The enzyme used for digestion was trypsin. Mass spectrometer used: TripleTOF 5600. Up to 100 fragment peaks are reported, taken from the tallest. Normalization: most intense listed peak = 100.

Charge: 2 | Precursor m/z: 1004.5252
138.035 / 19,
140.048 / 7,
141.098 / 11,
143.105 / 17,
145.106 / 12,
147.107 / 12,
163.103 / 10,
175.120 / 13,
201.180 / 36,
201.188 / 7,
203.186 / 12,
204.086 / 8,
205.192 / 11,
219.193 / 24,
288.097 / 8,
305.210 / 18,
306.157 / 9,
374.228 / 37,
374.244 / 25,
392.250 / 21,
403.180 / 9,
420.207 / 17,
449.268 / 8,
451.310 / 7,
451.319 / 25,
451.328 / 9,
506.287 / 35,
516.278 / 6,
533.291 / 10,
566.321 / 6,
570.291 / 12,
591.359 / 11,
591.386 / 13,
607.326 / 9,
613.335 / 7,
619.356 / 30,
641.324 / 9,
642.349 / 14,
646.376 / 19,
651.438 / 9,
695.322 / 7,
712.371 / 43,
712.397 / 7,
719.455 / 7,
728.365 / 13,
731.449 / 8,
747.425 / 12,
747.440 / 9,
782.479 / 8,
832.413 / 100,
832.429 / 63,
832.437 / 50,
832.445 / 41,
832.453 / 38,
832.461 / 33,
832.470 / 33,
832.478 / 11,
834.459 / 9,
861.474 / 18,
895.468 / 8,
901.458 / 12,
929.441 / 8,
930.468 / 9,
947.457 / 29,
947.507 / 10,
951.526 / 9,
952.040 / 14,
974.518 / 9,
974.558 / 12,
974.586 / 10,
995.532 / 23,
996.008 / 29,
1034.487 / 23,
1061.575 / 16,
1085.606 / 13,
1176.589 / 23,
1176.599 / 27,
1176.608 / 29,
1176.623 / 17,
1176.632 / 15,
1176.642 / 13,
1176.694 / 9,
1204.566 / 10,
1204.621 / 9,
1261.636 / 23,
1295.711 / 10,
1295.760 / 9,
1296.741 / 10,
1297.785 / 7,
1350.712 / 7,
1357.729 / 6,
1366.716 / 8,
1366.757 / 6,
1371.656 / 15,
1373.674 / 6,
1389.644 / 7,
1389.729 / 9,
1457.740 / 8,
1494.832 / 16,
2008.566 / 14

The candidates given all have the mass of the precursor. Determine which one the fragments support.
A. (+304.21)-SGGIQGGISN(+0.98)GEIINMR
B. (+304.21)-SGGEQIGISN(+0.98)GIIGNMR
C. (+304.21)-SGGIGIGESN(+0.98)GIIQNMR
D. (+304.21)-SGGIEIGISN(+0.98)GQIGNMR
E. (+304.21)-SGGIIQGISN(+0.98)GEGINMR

A, sequence (+304.21)-SGGIQGGISN(+0.98)GEIINMR.

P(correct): 99%
Matched peaks:
175.12: y1
306.16: y2
392.25: b1
403.18: y3-17
420.21: y3
449.27: b2
506.29: b3
533.29: y4
646.38: y5
747.43: b5
832.44: y7
861.47: b7
929.44: y8-18
947.46: y8
974.56: b8
995.53: precursor-18^2
996.01: precursor-17^2
1034.49: y9
1061.58: b9
1176.62: b10
1204.62: y11
1261.64: y12
1371.66: y13-18
1457.74: b13-18